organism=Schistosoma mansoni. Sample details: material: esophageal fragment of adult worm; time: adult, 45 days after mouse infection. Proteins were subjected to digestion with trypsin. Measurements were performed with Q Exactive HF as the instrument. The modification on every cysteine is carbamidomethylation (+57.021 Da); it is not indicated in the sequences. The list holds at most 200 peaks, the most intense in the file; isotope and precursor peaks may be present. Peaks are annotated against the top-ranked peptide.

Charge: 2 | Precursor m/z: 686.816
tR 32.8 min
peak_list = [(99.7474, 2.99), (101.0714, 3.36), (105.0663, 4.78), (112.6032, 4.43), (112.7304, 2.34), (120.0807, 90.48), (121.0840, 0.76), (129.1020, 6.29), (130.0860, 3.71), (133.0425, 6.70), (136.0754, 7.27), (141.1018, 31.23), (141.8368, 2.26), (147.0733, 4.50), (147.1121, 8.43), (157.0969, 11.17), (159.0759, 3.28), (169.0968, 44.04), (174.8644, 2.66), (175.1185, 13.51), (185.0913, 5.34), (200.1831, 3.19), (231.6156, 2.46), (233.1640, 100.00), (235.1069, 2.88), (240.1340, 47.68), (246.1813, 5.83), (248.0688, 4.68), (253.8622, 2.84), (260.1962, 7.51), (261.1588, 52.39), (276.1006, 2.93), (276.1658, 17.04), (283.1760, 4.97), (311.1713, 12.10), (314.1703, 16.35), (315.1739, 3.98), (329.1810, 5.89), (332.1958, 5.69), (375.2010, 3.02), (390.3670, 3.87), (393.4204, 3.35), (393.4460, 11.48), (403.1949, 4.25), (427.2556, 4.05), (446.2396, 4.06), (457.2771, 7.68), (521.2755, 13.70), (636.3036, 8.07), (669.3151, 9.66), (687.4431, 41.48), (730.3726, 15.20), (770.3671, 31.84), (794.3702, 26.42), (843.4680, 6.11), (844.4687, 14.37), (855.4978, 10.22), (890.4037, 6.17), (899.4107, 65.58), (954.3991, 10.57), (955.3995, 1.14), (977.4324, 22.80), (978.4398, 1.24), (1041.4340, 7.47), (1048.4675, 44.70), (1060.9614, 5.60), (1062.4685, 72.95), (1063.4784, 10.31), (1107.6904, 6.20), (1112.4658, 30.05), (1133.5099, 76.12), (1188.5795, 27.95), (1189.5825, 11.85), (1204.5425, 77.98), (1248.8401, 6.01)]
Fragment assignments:
- 147.1121: y1
- 246.1813: y2
- 521.2755: y4
- 636.3036: y5
- 794.3702: y7
- 954.3991: y8
- 1041.4340: y9
- 1112.4658: y10
- 261.1588: b2
- 332.1958: b3
- 129.1020: y1-H2O
- 130.0860: y1-NH3
- 457.2771: y4-CH4SO
- 730.3726: y7-CH4SO
- 890.4037: y8-CH4SO
- 977.4324: y9-CH4SO
- 1048.4675: y10-CH4SO
- 233.1640: a2
- 101.0714: imm Q
- 120.0807: imm F
- 133.0425: imm C(cam)
- 121.0840: imm F iso1
- 955.3995: y8 iso1
- 978.4398: y9-CH4SO iso1
Matches:
1) FLASCSADM(ox)QVK (99%)
Modifications: oxidation on M9; Formula: C57H93N15O20S2; Monoisotopic mass: 1371.6163 Da; Bond coverage: 8 of 11; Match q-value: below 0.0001; Precursor neutral mass: 1371.617 Da; Order not fixed by the main ion series: F1-L2, S6-A7, M9-Q10
Probable second peptide in the scan: APAAYETTYETR (2+, m/z 686.82): b2 169.0968, y1 175.1185, b3 240.1340, y2 276.1658, b4 311.1713, y5 669.3151, y6 770.3671, y7 899.4107, y8 1062.4685, y9 1133.5099, y10 1204.5425